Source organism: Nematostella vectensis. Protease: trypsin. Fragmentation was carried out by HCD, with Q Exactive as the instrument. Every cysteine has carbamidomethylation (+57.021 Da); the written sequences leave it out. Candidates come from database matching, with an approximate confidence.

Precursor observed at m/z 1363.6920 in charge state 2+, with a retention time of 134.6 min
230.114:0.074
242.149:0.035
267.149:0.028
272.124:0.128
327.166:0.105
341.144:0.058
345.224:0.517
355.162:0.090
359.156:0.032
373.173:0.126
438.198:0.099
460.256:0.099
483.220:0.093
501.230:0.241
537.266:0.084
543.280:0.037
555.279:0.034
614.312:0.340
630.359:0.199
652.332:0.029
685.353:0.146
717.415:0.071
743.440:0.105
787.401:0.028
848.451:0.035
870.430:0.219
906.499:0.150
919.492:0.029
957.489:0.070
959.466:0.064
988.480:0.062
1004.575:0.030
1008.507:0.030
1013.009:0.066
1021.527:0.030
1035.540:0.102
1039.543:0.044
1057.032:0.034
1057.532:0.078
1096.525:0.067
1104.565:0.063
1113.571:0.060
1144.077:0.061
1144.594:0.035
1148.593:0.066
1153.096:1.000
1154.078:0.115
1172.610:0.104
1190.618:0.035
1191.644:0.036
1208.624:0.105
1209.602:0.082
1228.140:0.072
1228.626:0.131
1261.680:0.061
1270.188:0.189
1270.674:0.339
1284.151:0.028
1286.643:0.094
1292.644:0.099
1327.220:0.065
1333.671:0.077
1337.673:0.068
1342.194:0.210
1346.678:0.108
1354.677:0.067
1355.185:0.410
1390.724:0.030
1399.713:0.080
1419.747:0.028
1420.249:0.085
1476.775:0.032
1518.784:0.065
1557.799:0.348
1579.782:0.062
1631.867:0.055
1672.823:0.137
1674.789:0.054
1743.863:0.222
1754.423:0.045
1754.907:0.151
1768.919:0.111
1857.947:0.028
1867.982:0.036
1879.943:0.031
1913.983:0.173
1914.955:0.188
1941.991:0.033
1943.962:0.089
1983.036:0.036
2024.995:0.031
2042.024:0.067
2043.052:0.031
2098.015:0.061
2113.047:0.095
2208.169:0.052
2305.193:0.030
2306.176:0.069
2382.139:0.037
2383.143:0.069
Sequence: (carb)-VETQLAQGIADGTLNHEYLGIDGLR
Reliability: 0.90
Modified residues: carbamylation on the N-terminus
Formula: C117H188N34O41
Calculated monoisotopic mass: 2725.3671 Da
Error: +0.9 ppm
Intensity explained: 52%
Cleavages seen: 20 of 24
Protein: Aspartate aminotransferase (NEMVEDRAFT_v1g246662, A7SPW2)
Position in protein: 57-81
Taxon: Nematostella vectensis
Interpreted peaks:
345.22: y3 +GLR
460.26: y4 +D
630.36: y6 +GI
743.44: y7 +L
906.50: y8 +Y
1035.54: y9 +E
1172.61: y10 +H
1286.64: y11 +N
1399.71: y12 +L
1557.80: y14 +GT
1672.82: y15 +D
1743.86: y16 +A
1913.98: y18 +GI
957.49: y18^2
2042.02: y19 +Q
1021.53: y19^2
2113.05: y20 +A
1057.03: y20^2
1113.57: y21^2 +L
1228.14: y23^2 +TQ
1292.64: y24^2 +E
272.12: b2 +(carb)-VE
373.17: b3 +T
501.23: b4 +Q
614.31: b5 +L
685.35: b6 +A
870.43: b8 +QG
2382.14: b22
2025.00: y19-NH3
1013.01: y19-NH3^2
2208.17: y21-H2O
1104.57: y21-H2O^2
1284.15: y24-NH3^2
355.16: b3-H2O
483.22: b4-H2O
1674.79: b16-NH3
1354.68: prec-H2O^2
1355.19: prec-NH3^2
230.11: TQ internal
242.15: QL internal
341.14: ETQ-H2O internal
359.16: ETQ internal
1057.53: y20^2 M+1
2383.14: b22 M+1